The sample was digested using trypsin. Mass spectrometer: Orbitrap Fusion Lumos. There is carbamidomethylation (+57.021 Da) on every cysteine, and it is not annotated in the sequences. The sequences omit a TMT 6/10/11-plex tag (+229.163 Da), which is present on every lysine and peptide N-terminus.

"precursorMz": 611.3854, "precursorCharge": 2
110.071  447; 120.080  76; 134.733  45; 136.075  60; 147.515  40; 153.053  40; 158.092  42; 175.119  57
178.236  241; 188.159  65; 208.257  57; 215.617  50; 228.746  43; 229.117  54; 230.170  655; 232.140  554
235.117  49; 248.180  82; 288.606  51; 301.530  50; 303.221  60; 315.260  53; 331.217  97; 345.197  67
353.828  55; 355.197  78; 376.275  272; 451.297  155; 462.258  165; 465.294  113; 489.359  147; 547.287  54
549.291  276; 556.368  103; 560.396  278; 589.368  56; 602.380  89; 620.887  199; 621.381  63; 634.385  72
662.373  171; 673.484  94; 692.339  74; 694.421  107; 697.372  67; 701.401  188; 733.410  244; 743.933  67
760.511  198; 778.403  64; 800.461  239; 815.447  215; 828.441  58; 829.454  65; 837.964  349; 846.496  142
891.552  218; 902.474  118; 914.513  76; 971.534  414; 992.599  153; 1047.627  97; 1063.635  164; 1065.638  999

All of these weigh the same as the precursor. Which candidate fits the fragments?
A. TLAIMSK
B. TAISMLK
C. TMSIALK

C, which is TMSIALK. Matched fragment ions of the b and y series: 4 for A, 7 for B and 12 for C.

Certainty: very strong
Annotated peaks: 376.275 y1+, 489.359 y2+, 560.396 y3+, 673.484 y4+, 760.511 y5+, 891.552 y6+, 331.217 b1+, 462.258 b2+, 549.291 b3+, 662.373 b4+, 733.410 b5+, 846.496 b6+, 303.221 a1+, 602.380 precursor-H2O++, 230.170 tag ion